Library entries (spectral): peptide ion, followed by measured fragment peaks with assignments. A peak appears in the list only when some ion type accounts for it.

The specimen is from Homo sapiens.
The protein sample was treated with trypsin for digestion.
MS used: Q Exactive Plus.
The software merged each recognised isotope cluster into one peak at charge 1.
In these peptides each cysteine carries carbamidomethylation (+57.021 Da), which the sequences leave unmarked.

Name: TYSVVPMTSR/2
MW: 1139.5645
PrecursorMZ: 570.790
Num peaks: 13
136.076 41 immonium Y
175.119 6 y1
237.123 89 a2
265.118 53 b2
334.139 13 b3-H2O
352.152 4 b3
433.209 11 b4-H2O
451.218 4 b4
591.292 90 y5
690.360 24 y6
789.421 14 y7
876.459 100 y8
1140.565 7 p
Confidence in the match: confident, 99%

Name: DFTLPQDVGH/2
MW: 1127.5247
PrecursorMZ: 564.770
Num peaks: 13
120.081 44 immonium F
156.077 7 y1
213.099 7 y2
235.107 46 a2
263.102 29 b2
312.165 6 y3
326.657 12 y6++
341.145 4 internal PQD
346.139 45 b3-H2O
364.152 27 b3
440.213 5 internal PQDV
652.304 100 y6
765.391 9 y7
Confidence in the match: confident, 99%

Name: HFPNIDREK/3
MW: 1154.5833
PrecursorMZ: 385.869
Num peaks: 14
102.055 5 immonium E
110.072 70 immonium H
120.081 13 immonium F
129.102 100 y1-H2O
130.086 14 y1-NH3
147.113 31 y1
216.632 6 y3++
257.139 28 a2
285.135 61 b2
496.228 15 b4
509.771 14 y8++
547.282 30 y4
660.362 4 y5
871.464 35 y7
Confidence in the match: confident, 99%

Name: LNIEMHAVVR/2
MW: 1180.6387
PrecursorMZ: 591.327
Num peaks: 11
104.053 19 immonium M
110.072 9 immonium H
175.118 68 y1
228.133 100 b2
444.291 17 y4
477.765 37 y8++
534.783 46 y9++
581.344 18 y5
712.389 62 y6
841.431 56 y7
954.509 50 y8
Confidence in the match: confident, 99%

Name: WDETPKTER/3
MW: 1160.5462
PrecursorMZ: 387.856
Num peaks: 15
102.055 3 immonium E
159.091 43 immonium W
175.119 14 y1
203.105 2 y3++
304.160 2 y2
346.124 3 internal DET
357.200 3 y6-H2O++
405.208 29 y3
533.306 8 y4
630.356 87 y5
731.403 27 y6
842.433 21 y7-H2O
860.445 16 y7
957.459 26 y8-H2O
975.473 100 y8
Confidence in the match: confident, 99%